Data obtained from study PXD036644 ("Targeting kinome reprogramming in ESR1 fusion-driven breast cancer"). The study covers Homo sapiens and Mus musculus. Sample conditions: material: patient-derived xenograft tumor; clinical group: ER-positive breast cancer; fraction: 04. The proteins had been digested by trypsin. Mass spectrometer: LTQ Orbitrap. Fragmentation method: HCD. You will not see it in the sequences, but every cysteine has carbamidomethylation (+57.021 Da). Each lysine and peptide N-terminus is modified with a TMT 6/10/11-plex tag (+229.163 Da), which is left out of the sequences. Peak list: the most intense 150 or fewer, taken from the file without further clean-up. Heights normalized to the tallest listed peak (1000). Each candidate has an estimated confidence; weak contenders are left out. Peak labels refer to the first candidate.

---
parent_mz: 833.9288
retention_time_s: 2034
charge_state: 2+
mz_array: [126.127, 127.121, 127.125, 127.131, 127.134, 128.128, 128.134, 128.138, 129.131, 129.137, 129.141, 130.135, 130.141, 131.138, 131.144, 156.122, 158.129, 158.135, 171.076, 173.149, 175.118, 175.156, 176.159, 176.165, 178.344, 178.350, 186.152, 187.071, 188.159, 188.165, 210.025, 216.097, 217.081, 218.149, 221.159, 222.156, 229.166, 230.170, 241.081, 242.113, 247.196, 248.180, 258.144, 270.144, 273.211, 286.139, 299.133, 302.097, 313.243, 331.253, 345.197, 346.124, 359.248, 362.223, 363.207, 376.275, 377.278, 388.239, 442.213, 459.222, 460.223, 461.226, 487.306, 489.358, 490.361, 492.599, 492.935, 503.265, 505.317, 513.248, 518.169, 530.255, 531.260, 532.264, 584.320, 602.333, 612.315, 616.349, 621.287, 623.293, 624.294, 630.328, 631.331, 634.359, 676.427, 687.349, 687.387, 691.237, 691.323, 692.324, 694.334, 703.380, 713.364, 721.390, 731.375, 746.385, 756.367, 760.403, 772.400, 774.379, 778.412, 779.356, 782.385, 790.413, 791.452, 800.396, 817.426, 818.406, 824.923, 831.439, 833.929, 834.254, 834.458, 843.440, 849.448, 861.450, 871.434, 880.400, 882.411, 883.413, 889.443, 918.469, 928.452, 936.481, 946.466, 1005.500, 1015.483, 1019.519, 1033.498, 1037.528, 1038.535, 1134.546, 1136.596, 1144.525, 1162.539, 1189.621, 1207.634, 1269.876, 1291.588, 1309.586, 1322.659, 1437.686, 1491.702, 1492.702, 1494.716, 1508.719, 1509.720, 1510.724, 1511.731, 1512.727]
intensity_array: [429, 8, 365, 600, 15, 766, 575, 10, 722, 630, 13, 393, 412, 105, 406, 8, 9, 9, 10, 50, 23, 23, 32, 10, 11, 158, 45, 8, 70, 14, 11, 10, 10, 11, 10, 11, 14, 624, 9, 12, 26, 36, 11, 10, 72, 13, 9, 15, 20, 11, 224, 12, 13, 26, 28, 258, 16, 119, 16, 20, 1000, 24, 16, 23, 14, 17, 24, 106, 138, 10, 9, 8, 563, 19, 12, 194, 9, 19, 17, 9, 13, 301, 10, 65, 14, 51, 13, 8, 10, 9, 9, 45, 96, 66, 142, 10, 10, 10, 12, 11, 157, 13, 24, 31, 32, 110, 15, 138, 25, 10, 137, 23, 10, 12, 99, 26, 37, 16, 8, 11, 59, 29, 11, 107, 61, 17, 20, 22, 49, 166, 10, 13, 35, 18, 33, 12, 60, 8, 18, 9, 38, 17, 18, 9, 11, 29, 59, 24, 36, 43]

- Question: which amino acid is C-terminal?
  That is lysine (K).

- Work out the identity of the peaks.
  376.275 y1
505.317 y2
634.359 y3
721.390 y4
778.412 y5
849.448 y6
936.481 y7
1037.528 y8
1136.596 y9
1207.634 y10
1322.659 y11
345.197 b1
460.223 b2
531.260 b3
630.328 b4
731.375 b5
818.406 b6
889.443 b7
946.466 b8
1033.498 b9
1162.539 b10
1291.588 b11
359.248 y1-NH3
487.306 y2-H2O
616.349 y3-H2O
703.380 y4-H2O
760.403 y5-H2O
831.439 y6-H2O
918.469 y7-H2O
1019.519 y8-H2O
1189.621 y10-H2O
442.213 b2-H2O
513.248 b3-H2O
612.315 b4-H2O
713.364 b5-H2O
800.396 b6-H2O
871.434 b7-H2O
928.452 b8-H2O
1015.483 b9-H2O
1144.525 b10-H2O
503.265 a3
602.333 a4
790.413 a6
861.450 a7
1005.500 a9
1134.546 a10
824.923 p-H2O++
833.929 p++
187.071 int DA
216.097 int SAG
217.081 int SE
286.139 int DAV
346.124 int SEE
230.170 tag ion
126.127 tag reporter
127.121 tag reporter
127.125 tag reporter
127.131 tag reporter
127.134 tag reporter
128.128 tag reporter
128.134 tag reporter
128.138 tag reporter
129.131 tag reporter
129.137 tag reporter
129.141 tag reporter
130.135 tag reporter
130.141 tag reporter
131.138 tag reporter
131.144 tag reporter
377.278 y1 iso1
461.226 b2 iso1
532.264 b3 iso1
631.331 b4 iso1
1038.535 y8 iso1

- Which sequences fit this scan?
  1) DDAVTSAGSEEK - 99%

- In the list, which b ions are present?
  b1, b2, b3, b4, b5, b6, b7, b8, b9, b10 and b11.

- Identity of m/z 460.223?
  The m/z 460.223 peak is b2, meaning the first 2 residues (DD), charge 1+.

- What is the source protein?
  Biorientation of chromosomes in cell division protein 1-like 1 (BOD1L1, Q8NFC6, Homo sapiens), residues 1651 to 1662; the same sequence is also encoded elsewhere (other genes: 1).

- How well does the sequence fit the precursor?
  The deviation from the calculated m/z of 833.9304 is -2.0 ppm.